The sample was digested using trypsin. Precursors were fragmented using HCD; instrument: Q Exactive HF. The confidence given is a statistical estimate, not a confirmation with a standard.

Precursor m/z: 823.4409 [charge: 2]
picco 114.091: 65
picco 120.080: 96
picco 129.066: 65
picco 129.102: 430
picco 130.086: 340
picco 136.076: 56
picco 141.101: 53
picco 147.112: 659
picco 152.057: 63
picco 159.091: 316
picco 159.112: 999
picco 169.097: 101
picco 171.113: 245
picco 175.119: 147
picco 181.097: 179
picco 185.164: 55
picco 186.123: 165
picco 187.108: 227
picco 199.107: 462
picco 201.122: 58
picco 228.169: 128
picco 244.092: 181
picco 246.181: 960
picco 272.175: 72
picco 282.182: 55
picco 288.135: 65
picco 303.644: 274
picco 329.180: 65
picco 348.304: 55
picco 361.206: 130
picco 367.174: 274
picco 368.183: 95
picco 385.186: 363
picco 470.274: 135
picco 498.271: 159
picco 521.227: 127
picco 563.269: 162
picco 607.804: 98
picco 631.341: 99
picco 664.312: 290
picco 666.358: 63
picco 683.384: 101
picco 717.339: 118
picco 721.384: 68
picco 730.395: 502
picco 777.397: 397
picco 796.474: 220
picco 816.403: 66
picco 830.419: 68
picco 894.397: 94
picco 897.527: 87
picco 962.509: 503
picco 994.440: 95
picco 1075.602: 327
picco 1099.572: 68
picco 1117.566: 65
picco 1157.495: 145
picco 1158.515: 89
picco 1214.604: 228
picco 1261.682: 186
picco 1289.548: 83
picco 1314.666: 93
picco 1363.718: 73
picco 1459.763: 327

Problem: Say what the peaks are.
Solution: 129.10 [y1-H2O], 130.09 [y1-NH3], 147.11 [y1], 159.09 [Imm-W], 159.11 [a2], 169.10 [b2-H2O], 171.11 [int PT-CO], 181.10 [int PT-H2O], 187.11 [b2], 199.11 [int PT], 228.17 [y2-H2O], 246.18 [y2], 288.14 [int TW], 361.21 [y3], 367.17 [int PTW-H2O], 385.19 [int PTW], 498.27 [int PTWL], 563.27 [y5], 631.34 [y10 2+], 664.31 [y6], 666.36 [b6-H2O], 683.38 [int PTWLK[+57.0215]], 721.38 [y12-H2O 2+], 730.40 [y12 2+], 777.40 [y7], 796.47 [int PTWLK[+57.0215]L], 962.51 [y8], 1075.60 [y9], 1261.68 [y10], 1459.76 [y12]

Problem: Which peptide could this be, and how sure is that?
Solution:
  SVPTWLK[+57.0215]LTSDDVK, probability 0.90

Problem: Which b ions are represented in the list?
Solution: b2.

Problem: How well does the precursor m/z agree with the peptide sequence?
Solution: The computed m/z is 823.4434; the error is therefore -3.1 ppm.